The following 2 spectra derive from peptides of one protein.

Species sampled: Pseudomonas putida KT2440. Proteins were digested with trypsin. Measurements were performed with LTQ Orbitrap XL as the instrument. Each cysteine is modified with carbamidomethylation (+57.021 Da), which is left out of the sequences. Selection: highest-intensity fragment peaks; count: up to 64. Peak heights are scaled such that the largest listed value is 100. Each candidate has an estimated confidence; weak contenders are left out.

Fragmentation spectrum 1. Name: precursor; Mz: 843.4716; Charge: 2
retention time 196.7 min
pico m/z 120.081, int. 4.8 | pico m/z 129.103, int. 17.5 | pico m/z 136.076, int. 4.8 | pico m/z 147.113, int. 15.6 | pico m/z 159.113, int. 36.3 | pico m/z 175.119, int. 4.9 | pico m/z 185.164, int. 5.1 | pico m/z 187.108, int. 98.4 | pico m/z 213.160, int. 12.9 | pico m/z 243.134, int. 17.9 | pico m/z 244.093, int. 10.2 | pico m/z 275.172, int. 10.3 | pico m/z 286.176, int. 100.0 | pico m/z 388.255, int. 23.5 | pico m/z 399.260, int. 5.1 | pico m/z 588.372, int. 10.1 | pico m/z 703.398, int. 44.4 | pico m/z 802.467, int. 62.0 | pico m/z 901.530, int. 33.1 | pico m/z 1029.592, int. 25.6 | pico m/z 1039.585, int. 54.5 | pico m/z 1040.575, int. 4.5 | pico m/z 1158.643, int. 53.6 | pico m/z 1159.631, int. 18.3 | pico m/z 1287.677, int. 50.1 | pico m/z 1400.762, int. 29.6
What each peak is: 147.113 is y1 +K, 275.172 is y2 +Q, 388.255 is y3 +L, 588.372 is y5 +TV, 703.398 is y6 +D, 802.467 is y7 +V, 901.530 is y8 +V, 1029.592 is y9 +Q, 1158.643 is y10 +E, 1287.677 is y11 +E, 1400.762 is y12 +L, 187.108 is b2 +SV, 286.176 is b3 +V, 399.260 is b4 +L, 129.103 is y1-H2O, 159.113 is a2, 185.164 is internal VL-CO, 213.160 is internal VL, 243.134 is internal LE
First choice: SVVLEEQVVDTVLQK
Estimated confidence: very strong, 99%

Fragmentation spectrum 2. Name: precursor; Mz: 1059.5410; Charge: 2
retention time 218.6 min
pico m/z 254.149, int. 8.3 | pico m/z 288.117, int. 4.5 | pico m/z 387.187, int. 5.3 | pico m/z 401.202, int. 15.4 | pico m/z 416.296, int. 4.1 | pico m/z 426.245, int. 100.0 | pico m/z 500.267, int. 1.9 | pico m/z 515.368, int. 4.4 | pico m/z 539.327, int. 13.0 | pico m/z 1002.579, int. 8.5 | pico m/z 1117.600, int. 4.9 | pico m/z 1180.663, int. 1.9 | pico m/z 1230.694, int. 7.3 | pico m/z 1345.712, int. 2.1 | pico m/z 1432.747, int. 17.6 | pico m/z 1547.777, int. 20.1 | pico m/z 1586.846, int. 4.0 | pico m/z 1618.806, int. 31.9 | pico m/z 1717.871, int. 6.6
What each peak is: 416.296 is y3 +LRK, 515.368 is y4 +V, 1002.579 is y8, 1117.600 is y9 +D, 1230.694 is y10 +L, 1345.712 is y11 +D, 1432.747 is y12 +S, 1547.777 is y13 +D, 1618.806 is y14 +A, 1717.871 is y15 +V, 401.202 is b4, 500.267 is b5 +V, 254.149 is b3-H2O, 288.117 is internal SAE, 387.187 is internal SAEV
First choice: LSAEVADSDLDNMLEVLRK
Estimated confidence: very strong, 99%

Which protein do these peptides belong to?
Trigger factor (tig, Q88KJ1).

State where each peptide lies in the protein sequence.
LSAEVADSDLDNMLEVLRK (128-146), SVVLEEQVVDTVLQK (399-413).

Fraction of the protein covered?
The protein has 437 residues and they cover 34 of them (8%).